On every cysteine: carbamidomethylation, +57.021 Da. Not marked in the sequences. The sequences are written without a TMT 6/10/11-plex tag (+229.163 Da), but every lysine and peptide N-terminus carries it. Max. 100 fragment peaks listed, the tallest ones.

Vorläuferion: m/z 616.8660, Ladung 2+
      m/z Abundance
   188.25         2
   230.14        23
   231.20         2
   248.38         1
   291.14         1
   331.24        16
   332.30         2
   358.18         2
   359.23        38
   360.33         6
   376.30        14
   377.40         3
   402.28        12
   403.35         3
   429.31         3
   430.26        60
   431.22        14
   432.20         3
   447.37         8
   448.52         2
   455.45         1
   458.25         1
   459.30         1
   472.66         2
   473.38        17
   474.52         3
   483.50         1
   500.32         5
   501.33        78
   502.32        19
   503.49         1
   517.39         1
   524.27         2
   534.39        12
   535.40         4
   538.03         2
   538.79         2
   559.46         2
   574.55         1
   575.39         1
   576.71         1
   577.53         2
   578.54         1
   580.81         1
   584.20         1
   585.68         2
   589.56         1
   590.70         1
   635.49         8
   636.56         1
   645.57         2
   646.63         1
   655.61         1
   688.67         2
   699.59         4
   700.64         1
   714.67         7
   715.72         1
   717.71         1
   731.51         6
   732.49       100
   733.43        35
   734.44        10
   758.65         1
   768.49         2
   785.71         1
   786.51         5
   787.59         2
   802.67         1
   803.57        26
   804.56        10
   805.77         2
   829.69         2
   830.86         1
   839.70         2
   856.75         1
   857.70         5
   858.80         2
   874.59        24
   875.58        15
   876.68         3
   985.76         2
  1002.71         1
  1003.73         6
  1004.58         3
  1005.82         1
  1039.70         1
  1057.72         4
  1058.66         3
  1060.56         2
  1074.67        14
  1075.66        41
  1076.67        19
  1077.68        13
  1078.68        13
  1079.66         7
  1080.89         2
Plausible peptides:
- EAAPTSAK | 0.99
Elemental formula: C48[13C]8H95N11[15N]2O17 | Mass error: -0.3 ppm | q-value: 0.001 | Taxon: Pelagomonas calceolata | Measured neutral mass: 1231.717 Da
Fragment matches:
* 331.24 = a1
* 359.23 = b1
* 360.33 = b1 isotope
* 376.30 = y1
* 377.40 = y1 isotope
* 402.28 = a2
* 430.26 = b2
* 431.22 = b2 isotope
* 447.37 = y2
* 448.52 = y2 isotope
* 473.38 = a3
* 501.33 = b3
* 502.32 = b3 isotope
* 534.39 = y3
* 535.40 = y3 isotope
* 635.49 = y4
* 636.56 = y4 isotope
* 732.49 = y5
* 733.43 = y5 isotope
* 803.57 = y6
* 804.56 = y6 isotope
* 874.59 = y7
* 875.58 = y7 isotope

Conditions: organism=Pelagomonas calceolata. Enzyme used for proteolysis: trypsin. The spectra come from LTQ Orbitrap Velos, and fragmentation was by CID. Fragment masses are of low resolution, good to about 0.5 m/z.